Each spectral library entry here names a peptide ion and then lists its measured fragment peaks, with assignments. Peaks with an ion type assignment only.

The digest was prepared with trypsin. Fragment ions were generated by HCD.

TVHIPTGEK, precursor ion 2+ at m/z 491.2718
110.0718 42 immonium H
129.1028 22 y1-H2O
130.0870 12 y1-NH3
147.1136 18 y1
173.1293 58 a2
199.1093 3 int. PT
201.1238 7 b2
223.1564 34 int. HI-CO
237.1354 4 int. VH
251.1511 28 int. HI
256.1306 2 int. PTG
258.1451 3 y2-H2O
320.1739 6 b3-H2O
333.1787 9 y3
338.1838 41 b3
350.2187 2 int. VHI
385.1740 13 int. PTGE
391.2154 40 y7++
434.2264 7 y4
440.7487 2 y8++
451.2674 7 b4
513.2695 9 y5-H2O
531.2794 100 y5
644.3638 24 y6
781.4271 12 y7
Posterior probability: 99%